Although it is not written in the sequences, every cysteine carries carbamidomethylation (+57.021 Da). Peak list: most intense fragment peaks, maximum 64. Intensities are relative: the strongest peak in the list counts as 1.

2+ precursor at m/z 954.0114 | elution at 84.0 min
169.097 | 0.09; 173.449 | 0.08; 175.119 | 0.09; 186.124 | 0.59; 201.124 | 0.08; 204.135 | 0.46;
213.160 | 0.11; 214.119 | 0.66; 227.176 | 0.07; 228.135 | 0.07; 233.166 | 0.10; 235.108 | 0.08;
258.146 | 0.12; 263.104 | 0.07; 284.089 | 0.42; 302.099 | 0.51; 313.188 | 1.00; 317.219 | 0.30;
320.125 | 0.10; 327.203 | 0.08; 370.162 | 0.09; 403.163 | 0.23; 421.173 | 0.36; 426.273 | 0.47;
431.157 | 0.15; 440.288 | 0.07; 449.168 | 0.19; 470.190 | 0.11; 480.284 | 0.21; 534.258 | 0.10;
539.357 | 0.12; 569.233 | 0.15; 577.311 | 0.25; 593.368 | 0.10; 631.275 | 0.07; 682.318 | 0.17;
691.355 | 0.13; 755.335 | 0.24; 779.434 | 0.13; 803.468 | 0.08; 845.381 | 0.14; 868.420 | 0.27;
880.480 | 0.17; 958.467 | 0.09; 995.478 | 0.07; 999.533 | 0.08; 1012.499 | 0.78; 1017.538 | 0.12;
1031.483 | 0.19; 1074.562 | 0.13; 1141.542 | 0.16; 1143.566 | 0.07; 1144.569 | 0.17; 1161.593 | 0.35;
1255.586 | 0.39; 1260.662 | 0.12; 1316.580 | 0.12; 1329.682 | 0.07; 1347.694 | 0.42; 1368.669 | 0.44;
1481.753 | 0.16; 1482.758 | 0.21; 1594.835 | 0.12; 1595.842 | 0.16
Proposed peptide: NVVLILNEPSHNPTGFR, probability 35% / NVVIILNEPSHNPTGFR, probability 30% / NVVLIINEPSHNPTGFR, probability 30%
Annotation, taking the likeliest candidate:
169.097 | 0.09 unknown; 173.449 | 0.08 unknown; 175.119 | 0.09 y1; 186.124 | 0.59 a2; 201.124 | 0.08 unknown; 204.135 | 0.46 unknown;
213.160 | 0.11 VL internal; 214.119 | 0.66 b2; 227.176 | 0.07 LI internal; 228.135 | 0.07 LN internal; 233.166 | 0.10 unknown; 235.108 | 0.08 unknown;
258.146 | 0.12 unknown; 263.104 | 0.07 unknown; 284.089 | 0.42 unknown; 302.099 | 0.51 unknown; 313.188 | 1.00 b3; 317.219 | 0.30 unknown;
320.125 | 0.10 unknown; 327.203 | 0.08 unknown; 370.162 | 0.09 unknown; 403.163 | 0.23 unknown; 421.173 | 0.36 unknown; 426.273 | 0.47 b4;
431.157 | 0.15 unknown; 440.288 | 0.07 unknown; 449.168 | 0.19 unknown; 470.190 | 0.11 unknown; 480.284 | 0.21 unknown; 534.258 | 0.10 unknown;
539.357 | 0.12 b5; 569.233 | 0.15 unknown; 577.311 | 0.25 y5; 593.368 | 0.10 unknown; 631.275 | 0.07 unknown; 682.318 | 0.17 unknown;
691.355 | 0.13 y6; 755.335 | 0.24 unknown; 779.434 | 0.13 unknown; 803.468 | 0.08 unknown; 845.381 | 0.14 unknown; 868.420 | 0.27 unknown;
880.480 | 0.17 unknown; 958.467 | 0.09 unknown; 995.478 | 0.07 y9-NH3; 999.533 | 0.08 unknown; 1012.499 | 0.78 y9; 1017.538 | 0.12 unknown;
1031.483 | 0.19 unknown; 1074.562 | 0.13 unknown; 1141.542 | 0.16 y10; 1143.566 | 0.07 unknown; 1144.569 | 0.17 unknown; 1161.593 | 0.35 unknown;
1255.586 | 0.39 y11; 1260.662 | 0.12 unknown; 1316.580 | 0.12 unknown; 1329.682 | 0.07 unknown; 1347.694 | 0.42 unknown; 1368.669 | 0.44 y12;
1481.753 | 0.16 y13; 1482.758 | 0.21 y13 iso1; 1594.835 | 0.12 y14; 1595.842 | 0.16 y14 iso1
Probably mixed in: EGDFISVSGHTGEIYLGK (2+), giving y2 204.135, b3 302.099, y3 317.219, b4 449.168, y4 480.284, y5 593.368, y7 779.434, y8 880.480, y9 1017.538, y10 1074.562, y11 1161.593, y12 1260.662, b13 1316.580, y13 1347.694

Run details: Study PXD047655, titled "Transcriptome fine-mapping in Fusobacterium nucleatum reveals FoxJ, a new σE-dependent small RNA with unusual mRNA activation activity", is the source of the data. The analysed material came from Fusobacterium nucleatum subsp. nucleatum ATCC 23726. Sample conditions: strain: ATCC 23726; material: cells; genome: NZ_CP028109.1. Digested with trypsin. How were the spectra acquired? On Orbitrap Fusion, using HCD.